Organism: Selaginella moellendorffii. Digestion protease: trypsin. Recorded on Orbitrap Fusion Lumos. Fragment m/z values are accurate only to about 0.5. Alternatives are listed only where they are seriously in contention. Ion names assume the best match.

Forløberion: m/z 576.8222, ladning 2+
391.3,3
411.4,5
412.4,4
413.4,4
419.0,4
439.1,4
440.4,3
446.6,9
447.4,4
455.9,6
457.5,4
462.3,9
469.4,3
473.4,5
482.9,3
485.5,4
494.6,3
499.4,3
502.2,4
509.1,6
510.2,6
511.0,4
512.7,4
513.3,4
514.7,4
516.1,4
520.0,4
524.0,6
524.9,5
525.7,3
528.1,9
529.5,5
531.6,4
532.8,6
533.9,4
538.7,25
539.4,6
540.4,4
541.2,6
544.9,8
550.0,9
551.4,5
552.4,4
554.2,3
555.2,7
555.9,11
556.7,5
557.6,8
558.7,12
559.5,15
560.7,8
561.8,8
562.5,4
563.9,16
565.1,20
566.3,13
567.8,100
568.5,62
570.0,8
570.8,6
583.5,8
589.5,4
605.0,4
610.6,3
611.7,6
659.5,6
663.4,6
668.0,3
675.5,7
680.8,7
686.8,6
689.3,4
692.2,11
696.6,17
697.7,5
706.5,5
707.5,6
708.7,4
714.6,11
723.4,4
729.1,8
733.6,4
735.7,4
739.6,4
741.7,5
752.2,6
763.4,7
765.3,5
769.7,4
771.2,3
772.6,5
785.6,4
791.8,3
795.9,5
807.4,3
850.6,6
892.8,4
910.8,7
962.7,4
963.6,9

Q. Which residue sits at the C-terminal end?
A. That is arginine (R).

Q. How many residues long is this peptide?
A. 10 residues.

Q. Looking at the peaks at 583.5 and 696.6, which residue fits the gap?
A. They sit 113.1 apart, and that matches leucine or isoleucine (L/I) (residue mass 113.1).

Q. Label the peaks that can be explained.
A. y4 446.6, y5 583.5, y6 696.6, b6 707.5, precursor-H2O 2+ 567.8, y6 M+1 697.7

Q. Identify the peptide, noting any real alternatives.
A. EIDVLHSLAR (0.98)

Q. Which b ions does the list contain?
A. b6.

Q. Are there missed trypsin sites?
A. None present.